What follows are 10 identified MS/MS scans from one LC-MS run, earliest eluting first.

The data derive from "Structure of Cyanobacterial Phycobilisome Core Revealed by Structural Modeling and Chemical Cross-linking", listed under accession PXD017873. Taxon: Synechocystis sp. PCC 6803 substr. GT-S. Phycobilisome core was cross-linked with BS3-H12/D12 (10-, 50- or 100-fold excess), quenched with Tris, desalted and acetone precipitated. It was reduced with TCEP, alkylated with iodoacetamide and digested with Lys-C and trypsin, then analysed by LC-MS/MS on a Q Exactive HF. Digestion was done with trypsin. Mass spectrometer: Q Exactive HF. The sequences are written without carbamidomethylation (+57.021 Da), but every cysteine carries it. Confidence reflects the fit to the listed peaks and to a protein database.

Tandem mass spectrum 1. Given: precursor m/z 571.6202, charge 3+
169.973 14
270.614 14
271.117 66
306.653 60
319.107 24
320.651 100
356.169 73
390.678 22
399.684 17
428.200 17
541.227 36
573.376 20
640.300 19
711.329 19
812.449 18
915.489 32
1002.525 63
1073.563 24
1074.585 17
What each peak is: 320.651: b5++; 356.169: b6++; 271.117: b4++; 1002.525: y10; 541.227: b4; 915.489: y9; 1073.563: y11; 390.678: b7-H2O++; 711.329: b6; 640.300: b5; 399.684: b7++; 428.200: b8++
Assignment: HHHEVASGGQNELGIK (fairly confident)
PTMs: none
Chemical formula: C72H113N25O24
Calculated mass: 1711.8390 Da
Backbone bonds with an ion: 5 of 15
Protein: Glutamine synthetase (glnA, P77961)
Neutral mass: 1711.839 Da

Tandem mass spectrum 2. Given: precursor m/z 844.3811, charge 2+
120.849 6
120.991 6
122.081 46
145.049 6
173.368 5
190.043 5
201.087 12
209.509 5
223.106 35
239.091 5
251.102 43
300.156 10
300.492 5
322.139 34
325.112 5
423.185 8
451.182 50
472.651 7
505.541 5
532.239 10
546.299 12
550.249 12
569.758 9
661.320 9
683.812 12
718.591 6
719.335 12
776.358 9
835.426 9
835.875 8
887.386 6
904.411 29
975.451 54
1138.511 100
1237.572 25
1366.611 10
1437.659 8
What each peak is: 1138.511: y9; 975.451: y8; 451.182: b4; 251.102: b2; 223.106: a2; 322.139: b3; 904.411: y7; 1237.572: y10; 550.249: b5; 546.299: y4; 683.812: y11++; 201.087: internal AE; 719.335: y12++; 532.239: b5-H2O; 300.156: internal AEV; 1366.611: y11; 569.758: y9++; 776.358: y6; 661.320: y5; 1437.659: y12; 835.875: precursor-NH3++; 423.185: a4; 887.386: y7-NH3
Assignment: SYAEVYAQDDNREK (confident)
PTMs: none
Chemical formula: C71H106N20O28
Calculated mass: 1686.7485 Da
Backbone bonds with an ion: 9 of 13
Protein: Catalase-peroxidase (katG, P73911)
Neutral mass: 1686.748 Da

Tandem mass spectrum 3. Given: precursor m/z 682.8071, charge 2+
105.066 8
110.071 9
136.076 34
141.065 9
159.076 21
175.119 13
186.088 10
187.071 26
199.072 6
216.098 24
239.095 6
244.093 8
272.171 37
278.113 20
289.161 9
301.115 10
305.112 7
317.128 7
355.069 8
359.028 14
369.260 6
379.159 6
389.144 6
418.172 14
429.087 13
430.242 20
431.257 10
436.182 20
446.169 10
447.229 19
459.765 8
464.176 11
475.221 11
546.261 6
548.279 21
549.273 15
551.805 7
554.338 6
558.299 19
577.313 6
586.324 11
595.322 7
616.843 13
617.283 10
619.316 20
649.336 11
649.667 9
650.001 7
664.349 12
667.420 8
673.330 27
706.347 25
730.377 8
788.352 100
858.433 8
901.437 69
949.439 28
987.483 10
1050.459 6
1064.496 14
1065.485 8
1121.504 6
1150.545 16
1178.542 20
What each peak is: 788.352: y7; 901.437: y8; 272.171: y2; 136.076: immonium Y; 673.330: y6; 187.071: b2; 216.098: a3; 159.076: a2; 436.182: a5; 1178.542: y11; 278.113: internal GGY; 430.242: y4; 558.299: y5; 1064.496: y9; 175.119: y1; 464.176: b5; 186.088: internal QG; 446.169: b5-H2O; 301.115: b4; 244.093: b3
Assignment: GEGGYIDDQGTPR (confident)
PTMs: none
Chemical formula: C56H85N17O23
Calculated mass: 1363.6004 Da
Backbone bonds with an ion: 10 of 12
Protein: 1,4-dihydroxy-2-naphthoyl-CoA synthase (menB, P73495)
Neutral mass: 1363.600 Da

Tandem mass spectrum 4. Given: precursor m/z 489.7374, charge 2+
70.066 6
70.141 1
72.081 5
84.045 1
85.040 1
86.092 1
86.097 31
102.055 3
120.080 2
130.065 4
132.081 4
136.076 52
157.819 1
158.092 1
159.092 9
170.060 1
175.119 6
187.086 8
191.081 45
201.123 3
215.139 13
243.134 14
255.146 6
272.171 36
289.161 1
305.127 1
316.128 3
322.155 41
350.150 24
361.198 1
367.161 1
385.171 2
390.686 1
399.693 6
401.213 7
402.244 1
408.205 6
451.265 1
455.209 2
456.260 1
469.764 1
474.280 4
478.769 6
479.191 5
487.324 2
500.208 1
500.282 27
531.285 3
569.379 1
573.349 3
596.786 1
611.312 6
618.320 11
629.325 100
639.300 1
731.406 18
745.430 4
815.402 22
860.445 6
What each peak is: 629.325: y5; 136.076: immonium Y; 322.155: a2; 272.171: y2; 500.282: y4; 350.150: b2; 815.402: y6; 159.092: immonium W; 401.213: y3; 175.119: y1; 70.066: immonium P; 611.312: y5-H2O; 255.146: y2-NH3; 399.693: y6-NH3++; 408.205: y6++; 479.191: b3; 72.081: immonium V; 316.128: internal WE; 102.055: immonium E; 158.092: y1-NH3; 84.045: immonium E-H2O
Assignment: YWEVEPR (confident)
PTMs: none
Chemical formula: C46H63N11O13
Calculated mass: 977.4607 Da
Backbone bonds with an ion: 6 of 6
Protein: Glutamate decarboxylase (gad, P73043)
Neutral mass: 977.460 Da

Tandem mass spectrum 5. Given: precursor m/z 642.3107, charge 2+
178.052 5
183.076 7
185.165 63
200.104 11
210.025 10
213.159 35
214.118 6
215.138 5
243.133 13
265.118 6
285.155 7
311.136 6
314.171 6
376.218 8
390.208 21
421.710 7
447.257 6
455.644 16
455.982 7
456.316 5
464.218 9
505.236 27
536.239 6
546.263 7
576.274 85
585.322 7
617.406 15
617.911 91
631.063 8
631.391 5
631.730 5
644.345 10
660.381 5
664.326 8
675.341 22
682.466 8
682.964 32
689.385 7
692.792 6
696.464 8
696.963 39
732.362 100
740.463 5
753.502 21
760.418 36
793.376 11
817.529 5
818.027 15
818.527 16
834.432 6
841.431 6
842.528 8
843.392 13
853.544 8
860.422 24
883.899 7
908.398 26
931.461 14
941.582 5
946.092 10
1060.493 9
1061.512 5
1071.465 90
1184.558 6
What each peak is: 908.398: b8; 793.376: b7; 376.218: y3; 1184.558: y10
Assignment: VQSTVDYDTQK (fairly confident)
PTMs: none
Chemical formula: C54H86N14O22
Calculated mass: 1282.6041 Da
Backbone bonds with an ion: 3 of 10
Protein: Penicillin-binding protein 1B (mrcA, P74216)
Neutral mass: 1282.607 Da

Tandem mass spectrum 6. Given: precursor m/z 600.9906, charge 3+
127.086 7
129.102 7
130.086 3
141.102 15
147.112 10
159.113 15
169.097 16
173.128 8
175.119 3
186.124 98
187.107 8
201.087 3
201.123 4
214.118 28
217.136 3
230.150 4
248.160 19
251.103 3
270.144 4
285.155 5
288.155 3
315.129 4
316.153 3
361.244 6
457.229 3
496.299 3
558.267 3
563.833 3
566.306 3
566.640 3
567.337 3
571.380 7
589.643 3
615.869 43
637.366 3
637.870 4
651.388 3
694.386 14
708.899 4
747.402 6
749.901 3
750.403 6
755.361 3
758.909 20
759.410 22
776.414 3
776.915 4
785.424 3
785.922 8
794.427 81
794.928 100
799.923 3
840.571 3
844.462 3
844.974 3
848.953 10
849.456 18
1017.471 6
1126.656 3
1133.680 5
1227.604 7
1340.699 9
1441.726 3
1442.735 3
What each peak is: 794.928: y14++ 13C; 186.124: a2; 794.427: y14++; 214.118: b2; 759.410: y13++ 13C; 758.909: y13++; 248.160: y2; 694.386: y12++; 147.112: y1; 571.380: y5; 129.102: y1-H2O; 750.403: y13-H2O++ 13C; 361.244: y3; 285.155: b3; 637.870: y11++ 13C; 230.150: y2-H2O; 315.129: internal AEN; 749.901: y13-H2O++; 130.086: y1-NH3; 201.087: internal AE; 785.424: y14-H2O++; 637.366: y11++; 1126.656: y10; 840.571: y7; 563.833: y10++
Assignment: NVAENFNGDRLPLLTK (confident)
PTMs: none
Chemical formula: C79H129N23O25
Calculated mass: 1799.9530 Da
Backbone bonds with an ion: 10 of 15
Protein: Uncharacterized protein sll1526 (sll1526, P74360)
Neutral mass: 1799.950 Da

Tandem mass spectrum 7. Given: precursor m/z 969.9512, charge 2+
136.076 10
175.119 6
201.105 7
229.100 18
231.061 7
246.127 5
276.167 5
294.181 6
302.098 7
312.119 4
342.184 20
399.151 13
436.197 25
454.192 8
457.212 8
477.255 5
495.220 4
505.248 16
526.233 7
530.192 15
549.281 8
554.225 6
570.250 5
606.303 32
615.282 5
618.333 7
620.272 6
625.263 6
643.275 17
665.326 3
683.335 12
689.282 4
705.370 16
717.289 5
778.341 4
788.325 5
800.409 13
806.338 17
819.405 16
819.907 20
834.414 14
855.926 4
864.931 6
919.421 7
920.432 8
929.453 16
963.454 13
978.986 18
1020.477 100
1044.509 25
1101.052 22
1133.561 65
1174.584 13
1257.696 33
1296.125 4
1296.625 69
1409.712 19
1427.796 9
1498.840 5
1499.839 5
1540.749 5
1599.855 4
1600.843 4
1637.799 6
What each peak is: 1020.477: y9; 1296.625: y11; 1133.561: y10; 606.303: y5; 436.197: y3; 342.184: internal PML; 819.907: y14++ 13C; 1409.712: y12; 229.100: internal PM; 643.275: b6; 806.338: b7; 819.405: y14++; 505.248: internal PMLY; 705.370: y6; 530.192: b5; 834.414: y7; 963.454: y8; 399.151: b4; 136.076: immonium Y; 920.432: b8 13C; 549.281: y4; 201.105: internal PM-CO; 919.421: b8; 302.098: b3; 231.061: b2; 618.333: internal PMLYI; 1637.799: y14; 175.119: y1; 625.263: b6-H2O; 1540.749: y13; 276.167: y2; 615.282: a6; 788.325: b7-H2O; 778.341: a7
Assignment: DDAPMLYIGEEVGICTR (confident)
PTMs: only the fixed ones
Chemical formula: C82H131N21O29S2
Calculated mass: 1937.8863 Da
Backbone bonds with an ion: 15 of 16
Protein: D-fructose 1,6-bisphosphatase class 2/sedoheptulose 1,7-bisphosphatase (slr2094, P73922)
Neutral mass: 1937.888 Da

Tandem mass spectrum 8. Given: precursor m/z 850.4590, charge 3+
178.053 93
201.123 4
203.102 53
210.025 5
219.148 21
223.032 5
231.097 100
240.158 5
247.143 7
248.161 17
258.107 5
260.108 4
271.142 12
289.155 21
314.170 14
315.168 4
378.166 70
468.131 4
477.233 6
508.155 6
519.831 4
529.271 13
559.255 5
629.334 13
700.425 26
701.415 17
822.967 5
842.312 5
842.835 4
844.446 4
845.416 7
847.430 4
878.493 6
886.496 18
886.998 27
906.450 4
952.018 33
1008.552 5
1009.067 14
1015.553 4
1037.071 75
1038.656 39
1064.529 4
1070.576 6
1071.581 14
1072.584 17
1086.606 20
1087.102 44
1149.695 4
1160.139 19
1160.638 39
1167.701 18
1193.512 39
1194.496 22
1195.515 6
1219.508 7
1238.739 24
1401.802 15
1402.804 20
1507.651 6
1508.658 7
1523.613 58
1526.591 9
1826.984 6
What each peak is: 231.097: b2; 1037.071: y18++; 378.166: b3; 203.102: a2; 1087.102: y19++ 13C; 1160.638: y20++ 13C; 1038.656: y9; 952.018: y16++; 886.998: y15++ 13C; 700.425: y6; 1238.739: y11; 219.148: internal FV-CO; 1086.606: y19++; 1402.804: y12 13C; 1160.139: y20++; 886.496: y15++; 1167.701: y10; 248.161: y2; 1401.802: y12; 629.334: b6-H2O; 247.143: internal FV; 477.233: b4; 1008.552: y17++; 258.107: internal QE; 260.108: internal MQ; 1149.695: y10-H2O; 519.831: y9++
Assignment: TEFVGLMQELYAEPIKPELITK (confident)
PTMs: none
Chemical formula: C118H189N25O35S
Calculated mass: 2548.3499 Da
Backbone bonds with an ion: 12 of 21
Protein: IMP dehydrogenase subunit (guaB, P73853)
Neutral mass: 2548.355 Da

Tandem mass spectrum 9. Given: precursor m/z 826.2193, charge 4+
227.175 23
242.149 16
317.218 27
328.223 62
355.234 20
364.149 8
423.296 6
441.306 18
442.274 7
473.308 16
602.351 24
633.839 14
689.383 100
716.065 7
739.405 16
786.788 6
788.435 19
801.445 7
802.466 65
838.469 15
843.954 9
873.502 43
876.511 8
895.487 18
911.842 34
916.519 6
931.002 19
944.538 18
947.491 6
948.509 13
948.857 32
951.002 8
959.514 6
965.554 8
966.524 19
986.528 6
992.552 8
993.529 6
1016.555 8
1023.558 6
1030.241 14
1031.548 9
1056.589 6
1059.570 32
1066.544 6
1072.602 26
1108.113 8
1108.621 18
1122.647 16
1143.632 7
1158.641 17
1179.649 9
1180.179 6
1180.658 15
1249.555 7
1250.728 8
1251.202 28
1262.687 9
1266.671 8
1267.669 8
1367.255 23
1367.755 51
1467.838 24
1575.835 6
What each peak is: 689.383: y7; 802.466: y8; 328.223: b3; 1367.755: y27++ 13C; 873.502: y9; 911.842: y27+++; 1059.570: y11; 317.218: y3; 1072.602: b20++; 602.351: y6; 1467.838: y15; 1367.255: y27++; 227.175: internal II; 355.234: internal IIQ; 966.524: b18++; 944.538: y10; 441.306: b4; 1158.641: y12; 242.149: internal IQ; 473.308: y5; 1179.649: b22++; 786.788: b22+++; 423.296: b4-H2O
Assignment: TIIIQPLGSIEQHGPHLPLVVDAAISEGVLGK (fairly confident)
PTMs: none
Chemical formula: C150H249N39O44
Calculated mass: 3300.8446 Da
Backbone bonds with an ion: 14 of 31
Protein: Creatinine amidohydrolase (slr0596, P74740)
Neutral mass: 3300.848 Da

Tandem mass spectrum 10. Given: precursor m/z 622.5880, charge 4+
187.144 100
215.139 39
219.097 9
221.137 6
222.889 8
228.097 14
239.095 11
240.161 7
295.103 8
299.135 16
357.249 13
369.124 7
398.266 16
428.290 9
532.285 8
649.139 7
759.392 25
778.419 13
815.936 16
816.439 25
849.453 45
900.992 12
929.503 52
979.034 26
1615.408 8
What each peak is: 187.144: a2; 929.503: y17++; 215.139: b2; 979.034: y18++; 816.439: y14++ 13C; 759.392: y13++; 815.936: y14++; 357.249: y3; 900.992: y16++; 428.290: y4
Assignment: TLASSAVGGILDMIHHVEEVAPLK (fairly confident)
PTMs: none
Chemical formula: C110H183N29O34S
Calculated mass: 2486.3203 Da
Backbone bonds with an ion: 8 of 23
Protein: Enoyl-[acyl-carrier-protein] reductase [NADH] FabI (fabI, P73016)
Neutral mass: 2486.323 Da